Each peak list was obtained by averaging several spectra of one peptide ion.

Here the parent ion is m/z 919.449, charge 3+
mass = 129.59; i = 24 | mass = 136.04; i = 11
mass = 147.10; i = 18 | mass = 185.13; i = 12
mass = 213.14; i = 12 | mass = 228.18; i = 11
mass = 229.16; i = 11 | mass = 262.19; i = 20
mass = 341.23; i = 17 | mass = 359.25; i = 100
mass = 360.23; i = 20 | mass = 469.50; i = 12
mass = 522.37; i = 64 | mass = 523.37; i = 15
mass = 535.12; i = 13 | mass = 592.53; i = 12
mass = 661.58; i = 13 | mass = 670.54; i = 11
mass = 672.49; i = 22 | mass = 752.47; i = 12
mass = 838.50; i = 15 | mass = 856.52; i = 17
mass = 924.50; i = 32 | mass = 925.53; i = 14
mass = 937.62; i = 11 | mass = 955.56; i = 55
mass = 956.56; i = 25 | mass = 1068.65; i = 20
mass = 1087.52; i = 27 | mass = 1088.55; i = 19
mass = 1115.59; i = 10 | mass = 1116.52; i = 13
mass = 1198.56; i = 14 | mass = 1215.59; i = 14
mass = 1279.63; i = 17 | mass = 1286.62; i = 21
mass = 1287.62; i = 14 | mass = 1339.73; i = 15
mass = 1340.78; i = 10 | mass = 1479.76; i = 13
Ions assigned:
imm(Y) 136.04
y1 147.10
y2 262.19
b3 or y3-H2O 341.23
y3 359.25
y3 isotope 360.23
y4 522.37
y4 isotope 523.37
b10 2+ 535.12
b11 2+ 592.53
b13-H2O 2+ 670.54
b6 672.49
y6 752.47
b8-H2O 838.50
b8 856.52
y8 924.50
y8 isotope 925.53
b9-H2O 937.62
b9 955.56
b9 isotope 956.56
b10 1068.65
y9 1087.52
y9 isotope 1088.55
y10-NH3 1198.56
y10 1215.59
y11 1286.62
y11 isotope 1287.62
b13-H2O 1339.73
b13-H2O isotope 1340.78
Best candidate: KLVTDDPSVIDSSLAQYGDMVYPDK
Reliability: 0.99
Modifications: none
Elemental formula: C121H190N28O43S
Theoretical neutral mass: 2755.3262 Da
Stretches of unproven order: K1-D6, P7-S8, S12-L14, G18-D19, M20-V21

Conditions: Biological source: Zea mays. Fragmentation was done with HCD. The fragment scans are low resolution (about ±0.5 m/z).